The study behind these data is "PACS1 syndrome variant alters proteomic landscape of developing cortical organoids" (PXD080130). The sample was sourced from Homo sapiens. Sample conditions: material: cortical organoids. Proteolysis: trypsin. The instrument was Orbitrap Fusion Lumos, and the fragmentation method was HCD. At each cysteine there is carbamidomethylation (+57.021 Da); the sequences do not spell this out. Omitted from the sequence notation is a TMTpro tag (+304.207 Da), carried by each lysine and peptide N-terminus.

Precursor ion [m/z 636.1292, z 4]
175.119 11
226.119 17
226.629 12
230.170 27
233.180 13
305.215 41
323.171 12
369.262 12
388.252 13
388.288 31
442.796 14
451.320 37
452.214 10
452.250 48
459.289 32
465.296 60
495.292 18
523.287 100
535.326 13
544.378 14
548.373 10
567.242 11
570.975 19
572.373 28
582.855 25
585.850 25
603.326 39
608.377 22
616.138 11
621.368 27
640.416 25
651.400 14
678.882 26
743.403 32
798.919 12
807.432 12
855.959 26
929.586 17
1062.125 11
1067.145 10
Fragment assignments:
y1: 451.320
y3: 651.400
y6²⁺: 640.416
b1²⁺: 369.262
b2²⁺: 442.796
b5-H3PO4²⁺: 582.855
cleaved tag: 305.215
Leading candidate: KFPNS[+79.9663]PVKAEK
Conf.: probable
Alternative assignments: none found
Calculated mass: 2540.4874 Da | Precursor error: +0.1 ppm | Intensity explained: 18% | Backbone bonds with an ion: 5 of 10 | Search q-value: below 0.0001 | Protein: Terminal uridylyltransferase 4 (TUT4, Q5TAX3) | Taxon: Homo sapiens | Measured neutral mass: 2540.488 Da | Residues whose order the peaks leave open: P3-S5, P6-K8, A9-E10